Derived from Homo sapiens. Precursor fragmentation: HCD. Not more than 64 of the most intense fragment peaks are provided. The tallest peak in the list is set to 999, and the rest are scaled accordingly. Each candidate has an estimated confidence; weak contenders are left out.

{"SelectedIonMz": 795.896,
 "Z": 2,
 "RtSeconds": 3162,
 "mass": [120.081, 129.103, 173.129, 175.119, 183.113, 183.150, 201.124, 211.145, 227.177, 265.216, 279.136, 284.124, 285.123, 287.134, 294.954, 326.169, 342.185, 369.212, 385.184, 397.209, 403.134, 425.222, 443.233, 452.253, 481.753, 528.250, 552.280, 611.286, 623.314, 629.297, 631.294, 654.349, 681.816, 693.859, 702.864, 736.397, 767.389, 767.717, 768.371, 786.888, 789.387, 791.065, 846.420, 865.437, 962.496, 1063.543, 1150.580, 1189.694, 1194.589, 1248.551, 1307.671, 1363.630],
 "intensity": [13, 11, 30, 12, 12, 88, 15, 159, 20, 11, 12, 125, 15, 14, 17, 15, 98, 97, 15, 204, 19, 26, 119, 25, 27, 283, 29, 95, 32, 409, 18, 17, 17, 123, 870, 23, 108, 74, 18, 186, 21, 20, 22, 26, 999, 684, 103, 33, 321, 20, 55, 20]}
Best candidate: ADPLMTPELADVYR
How sure: 0.99
Also possible: none
Mods: none | Formula: C70H111N17O23S | Explained intensity: 87% | Backbone bonds with an ion: 10 of 13 | Protein: Ameloblastin (AMBN, Q9NP70) | Protein positions: 383-396
Matched peaks:
y8: 962.496
y12++: 702.864
y9: 1063.543
b6: 629.297
y10: 1194.589
b5: 528.250
b4: 397.209
parent-H2O++: 786.888
PL internal: 211.145
b3: 284.124
y12-H2O++: 693.859
PLMT internal: 443.233
PLM internal: 342.185
a4: 369.212
b6-H2O: 611.286
PL-CO internal: 183.150
y11: 1307.671
y5: 623.314
y4: 552.280
y8++: 481.753
y7: 865.437
y6: 736.397
DPL internal: 326.169
y1: 175.119